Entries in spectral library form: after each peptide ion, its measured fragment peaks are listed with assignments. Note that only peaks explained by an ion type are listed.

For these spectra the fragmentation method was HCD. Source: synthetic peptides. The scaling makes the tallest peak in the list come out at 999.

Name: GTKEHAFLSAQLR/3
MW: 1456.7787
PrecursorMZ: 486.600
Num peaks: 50
110.071 323 H immonium
112.086 37 R-NH3 immonium
120.081 579 F immonium
131.081 150 a2
141.065 38 b2-H2O
158.092 85 y1-NH3
159.076 98 b2
173.128 34 LS-CO internal
175.119 289 y1
191.119 72 AF-CO internal
200.103 42 AQ internal
201.122 53 LS internal
209.103 46 HA internal
219.112 38 AF internal
239.113 64 EH-CO internal
249.097 57 EH-H2O internal
267.110 88 EH internal
271.176 105 y2-NH3
277.140 242 b5^2
287.136 88 SAQ internal
288.203 68 y2
303.652 45 b6-H2O^2
312.659 116 b6^2
320.133 41 EHA-H2O internal
338.146 66 EHA internal
377.192 52 b7-H2O^2
386.191 39 b7^2
395.205 32 KEH internal
398.204 76 b4-H2O
399.235 57 y3-NH3
416.212 30 b4
416.266 123 y3
466.240 59 KEHA internal
525.280 66 a5
535.262 55 b5-H2O
553.273 167 b5
556.320 36 y5-H2O
557.304 58 y5-NH3
574.331 999 y5
596.311 46 a6
606.299 51 b6-H2O
624.311 195 b6
669.402 29 y6-H2O
670.393 42 y6-NH3
687.415 486 y6
743.385 38 a7
753.375 32 b7-H2O
771.376 67 b7
834.482 245 y7
905.517 108 y8
Est. probability: 99%

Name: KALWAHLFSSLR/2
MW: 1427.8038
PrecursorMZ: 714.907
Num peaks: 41
110.071 445 H immonium
112.086 130 R-NH3 immonium
120.081 643 F immonium
157.133 94 AL-CO internal
158.092 137 y1-NH3
159.092 354 W immonium
173.128 123 SL-CO internal
175.119 816 y1
182.128 120 b2-H2O
183.112 90 b2-NH3
185.128 78 AL internal
200.139 140 b2
201.123 148 SL internal
209.103 197 AH internal
223.154 113 HL-CO internal
233.164 98 LF-CO internal
251.149 213 HL internal
261.158 97 LF internal
271.175 76 y2-NH3
295.212 206 b3-H2O
296.199 84 b3-NH3
300.170 89 LW internal
313.221 193 b3
322.187 219 AHL internal
371.210 136 ALW internal
375.233 104 y3
395.186 111 WAH internal
430.244 205 y7^2
462.267 140 y4
499.304 79 b4
570.335 98 b5
609.335 598 y5
722.416 590 y6
841.469 119 y7-H2O
842.449 105 y7-NH3
859.480 999 y7
912.506 91 y8-H2O
930.518 991 y8
1116.593 692 y9
1229.679 215 y10
1300.723 111 y11
Est. probability: 99%

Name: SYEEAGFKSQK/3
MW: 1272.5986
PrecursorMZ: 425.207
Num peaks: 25
129.103 26 y1-H2O
136.076 34 Y immonium
147.113 20 y1
205.097 10 GF internal
223.108 772 a2
231.098 19 EE-CO internal
241.082 15 EE-H2O internal
251.103 138 b2
259.093 29 EE internal
265.118 10 YE-CO internal
293.114 14 YE internal
347.697 16 y6^2
362.204 21 y3
380.146 11 b3
383.217 75 y7^2
396.197 76 y10^3
419.202 40 precursor-H2O^3
438.733 47 y8-H2O^2
447.738 99 y8^2
490.299 15 y4
503.255 501 y9-H2O^2
512.260 999 y9^2
593.792 148 y10^2
694.389 23 y6
765.426 33 y7
Est. probability: 99%

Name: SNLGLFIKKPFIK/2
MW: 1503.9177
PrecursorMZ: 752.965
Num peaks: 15
120.080 294 F immonium
129.102 999 y1-H2O
130.086 100 y1-NH3
147.113 330 y1
202.082 399 b2
260.195 141 y2
315.168 92 b3
372.186 185 b4
504.322 374 y4
595.888 88 y10^2
652.428 82 y11^2
760.500 109 y6
873.604 127 y7
1020.653 194 y8
1190.774 119 y10
Est. probability: 99%

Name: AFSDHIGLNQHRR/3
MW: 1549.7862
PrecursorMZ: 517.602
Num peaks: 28
110.071 13 H immonium
120.081 178 F immonium
175.119 51 y1
191.118 398 a2
219.113 141 b2
306.145 18 b3
340.124 20 SDH internal
415.890 36 y10^3
421.170 10 b4
440.747 189 y7^2
444.901 294 y11^3
493.924 350 y12^3
497.290 170 y8^2
511.600 250 precursor-H2O^3
511.933 262 precursor-NH3^3
530.234 20 a5
557.307 20 y9-NH3^2
558.231 28 b5
565.818 328 y9^2
614.819 11 y10-NH3^2
623.332 150 y10^2
657.843 51 y11-H2O^2
658.339 83 y11-NH3^2
666.848 999 y11^2
671.316 20 b6
688.845 24 b12^2
731.873 12 y12-NH3^2
740.383 81 y12^2
Est. probability: 99%